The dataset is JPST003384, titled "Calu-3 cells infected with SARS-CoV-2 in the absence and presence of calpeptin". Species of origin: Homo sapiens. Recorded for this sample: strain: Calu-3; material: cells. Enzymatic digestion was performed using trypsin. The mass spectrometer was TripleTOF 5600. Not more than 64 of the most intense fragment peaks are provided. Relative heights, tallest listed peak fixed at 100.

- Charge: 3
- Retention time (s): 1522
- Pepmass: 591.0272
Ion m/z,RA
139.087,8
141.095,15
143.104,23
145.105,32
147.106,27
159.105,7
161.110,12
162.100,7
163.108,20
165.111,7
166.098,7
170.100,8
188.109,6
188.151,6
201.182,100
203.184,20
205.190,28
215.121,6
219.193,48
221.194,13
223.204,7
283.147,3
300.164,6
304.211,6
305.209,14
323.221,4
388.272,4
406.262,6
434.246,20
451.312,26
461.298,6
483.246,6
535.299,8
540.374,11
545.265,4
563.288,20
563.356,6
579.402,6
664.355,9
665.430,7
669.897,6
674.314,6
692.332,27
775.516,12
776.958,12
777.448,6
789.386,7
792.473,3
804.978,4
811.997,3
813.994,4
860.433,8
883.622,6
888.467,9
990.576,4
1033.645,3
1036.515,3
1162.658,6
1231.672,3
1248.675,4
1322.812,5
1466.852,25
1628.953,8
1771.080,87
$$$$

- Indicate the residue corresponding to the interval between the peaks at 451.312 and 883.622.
  The spacing of 432.310 matches lysine (K) with an iTRAQ 8-plex tag, whose residue mass is 432.300.

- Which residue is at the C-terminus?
  Lysine (K).

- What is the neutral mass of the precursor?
  With 1.00728 as the proton mass, (m/z − 1.00728) × 3 = 1770.060 Da.

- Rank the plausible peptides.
  * (itraq8)-EEEPVK(itraq8)K(itraq8) (0.98)

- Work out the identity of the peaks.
  - 305.209: whole tag
- 406.262: a1
- 434.246: b1
- 451.312: y1
- 535.299: a2
- 540.374: y4^2+
- 563.288: b2
- 664.355: a3
- 674.314: b3-H2O
- 692.332: b3
- 789.386: b4
- 883.622: y2
- 888.467: b5

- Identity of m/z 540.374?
  The ion y4^2+ gives the peak at m/z 540.374; it corresponds to the last 4 residues (PVKK), charge 2+.

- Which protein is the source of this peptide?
  Heterogeneous nuclear ribonucleoprotein D0 (HNRNPD, Q14103), residues 232 to 238 (other genes whose proteins hold it: 3).

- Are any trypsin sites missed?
  Total missed: 1 (after K6).

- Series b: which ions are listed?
  b1, b2, b3, b4 and b5.